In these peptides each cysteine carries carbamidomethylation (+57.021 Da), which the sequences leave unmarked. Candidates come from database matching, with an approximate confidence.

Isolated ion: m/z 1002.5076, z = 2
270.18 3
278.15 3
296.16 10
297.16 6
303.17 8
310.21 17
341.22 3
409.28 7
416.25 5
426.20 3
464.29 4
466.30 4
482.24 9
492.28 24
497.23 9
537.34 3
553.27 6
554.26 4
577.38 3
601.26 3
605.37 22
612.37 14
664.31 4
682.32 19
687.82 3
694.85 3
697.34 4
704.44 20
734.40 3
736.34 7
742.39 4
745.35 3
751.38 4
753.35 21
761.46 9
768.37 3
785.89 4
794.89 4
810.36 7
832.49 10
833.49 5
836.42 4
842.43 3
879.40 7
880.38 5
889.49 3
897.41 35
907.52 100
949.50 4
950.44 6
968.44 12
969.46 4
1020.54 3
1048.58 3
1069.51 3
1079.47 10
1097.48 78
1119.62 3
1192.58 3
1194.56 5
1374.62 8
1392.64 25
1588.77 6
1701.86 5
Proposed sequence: AEPQAGQAGSAEPPTPVLVGAG, 0.99
Modifications: none
Elemental formula: C86H138N24O31
Calculated mass: 2002.9960 Da
Precursor mass error: +2.3 ppm
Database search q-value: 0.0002
Protein: Bactofilin BacP (bacP, Q1D3H2)
Residues: 207-228
Organism: Myxococcus xanthus
Precursor neutral mass: 2003.001 Da
Cleavage: one end was not made by the enzyme
Order taken from the database: A1-Q4, G9-S10, P13-T15, P16-V17, V19-G22
Interpreted peaks: LVG internal at 270.18, PPT-H2O internal at 278.15, PPT internal at 296.16, PQA internal at 297.16, y4+ at 303.17, PVL internal at 310.21, LVGA internal at 341.22, PVLV internal at 409.28, y5+ at 416.25, b4+ at 426.20, PVLVG internal at 466.30, PQAGQ internal at 482.24, PPTPV internal at 492.28, b5+ at 497.23, PVLVGA internal at 537.34, PQAGQA internal at 553.27, b6+ at 554.26, PPTPVL internal at 605.37, y7+ at 612.37, b7-H2O+ at 664.31, b7+ at 682.32, b8+ at 753.35, b10-H2O+ at 879.40, b10-NH3+ at 880.38, b10+ at 897.41, y10+ at 907.52, b11-H2O+ at 950.44, b11+ at 968.44, b12-H2O+ at 1079.47, b12+ at 1097.48, b15-H2O+ at 1374.62, b15+ at 1392.64, b17+ at 1588.77, b18+ at 1701.86

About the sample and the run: Material from Myxococcus xanthus DK 1622 was analysed. The protein sample was treated with trypsin for digestion. Precursors were fragmented using HCD; instrument: Orbitrap Exploris 480.